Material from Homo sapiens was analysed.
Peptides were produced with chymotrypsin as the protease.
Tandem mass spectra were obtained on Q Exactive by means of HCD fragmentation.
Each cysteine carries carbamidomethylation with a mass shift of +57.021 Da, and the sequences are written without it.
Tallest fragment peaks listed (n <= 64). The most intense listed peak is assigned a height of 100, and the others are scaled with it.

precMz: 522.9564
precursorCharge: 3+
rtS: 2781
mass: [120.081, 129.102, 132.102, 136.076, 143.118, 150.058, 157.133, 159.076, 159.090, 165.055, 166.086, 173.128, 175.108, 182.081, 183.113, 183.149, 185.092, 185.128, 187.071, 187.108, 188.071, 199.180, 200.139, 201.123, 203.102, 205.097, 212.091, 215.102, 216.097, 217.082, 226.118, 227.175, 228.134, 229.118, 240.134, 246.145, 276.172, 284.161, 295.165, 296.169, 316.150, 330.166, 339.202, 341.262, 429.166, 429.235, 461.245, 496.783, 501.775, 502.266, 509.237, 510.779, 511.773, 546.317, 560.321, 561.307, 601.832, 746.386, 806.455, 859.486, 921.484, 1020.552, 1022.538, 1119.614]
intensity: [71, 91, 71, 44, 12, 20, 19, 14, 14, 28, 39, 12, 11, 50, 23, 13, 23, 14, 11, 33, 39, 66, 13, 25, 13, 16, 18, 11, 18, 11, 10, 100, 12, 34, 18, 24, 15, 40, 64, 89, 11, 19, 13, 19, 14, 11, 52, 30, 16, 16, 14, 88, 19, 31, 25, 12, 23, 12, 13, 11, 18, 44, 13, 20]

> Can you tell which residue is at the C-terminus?
L/I (leucine or isoleucine).

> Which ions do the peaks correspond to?
132.102 y1 | 246.145 y2 | 276.172 b2 | 806.455 b7 | 921.484 b8 | 461.245 b8++ | 1020.552 b9 | 510.779 b9++ | 1119.614 b10 | 228.134 y2-H2O | 229.118 y2-NH3 | 330.166 y3-NH3 | 501.775 b9-H2O++ | 502.266 b9-NH3++ | 601.832 b11-H2O++ | 316.150 int(TDV) | 120.081 imm(F)

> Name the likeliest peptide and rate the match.
KFKGPFTDVVTTNL
Confidence: 99%
Other contenders: -